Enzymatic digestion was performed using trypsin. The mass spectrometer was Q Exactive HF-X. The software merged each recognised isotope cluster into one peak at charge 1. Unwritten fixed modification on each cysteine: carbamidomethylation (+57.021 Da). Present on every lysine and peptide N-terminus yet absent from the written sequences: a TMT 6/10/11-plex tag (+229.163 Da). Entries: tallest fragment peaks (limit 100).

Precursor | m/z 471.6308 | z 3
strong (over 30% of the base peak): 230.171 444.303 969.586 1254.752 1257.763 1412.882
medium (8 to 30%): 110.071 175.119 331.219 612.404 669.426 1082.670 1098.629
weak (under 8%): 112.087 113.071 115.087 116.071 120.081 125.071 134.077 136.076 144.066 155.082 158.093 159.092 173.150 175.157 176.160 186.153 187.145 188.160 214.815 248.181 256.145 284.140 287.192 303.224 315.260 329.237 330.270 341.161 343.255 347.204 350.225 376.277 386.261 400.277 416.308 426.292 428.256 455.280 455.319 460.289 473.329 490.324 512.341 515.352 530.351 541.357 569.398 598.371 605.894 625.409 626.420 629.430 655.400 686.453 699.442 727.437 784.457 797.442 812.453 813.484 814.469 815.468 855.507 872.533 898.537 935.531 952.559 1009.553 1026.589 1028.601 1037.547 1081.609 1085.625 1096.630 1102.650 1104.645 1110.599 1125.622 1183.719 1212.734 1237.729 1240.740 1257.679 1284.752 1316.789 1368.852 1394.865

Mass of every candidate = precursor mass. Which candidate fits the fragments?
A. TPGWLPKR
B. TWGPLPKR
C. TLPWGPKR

C, i.e. TLPWGPKR.

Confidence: very high
Assignments:
mz,ion
1412.882,precursor
444.303,b2
969.586,y6
230.171,cleaved tag
331.219,b1
669.426,y4-NH3
175.119,y1
612.404,y3-NH3
1082.670,y7
952.559,y6-NH3
686.453,y4
416.308,a2
112.087,immonium R-NH3
303.224,a1
159.092,immonium W
855.507,y5-NH3
784.457,b5
158.093,y1-NH3
872.533,y5
426.292,b2-H2O
727.437,b4
699.442,a4
629.430,y3
515.352,y2-NH3
512.341,int GPK
341.161,int PWG
541.357,b3
428.256,y5-NH3++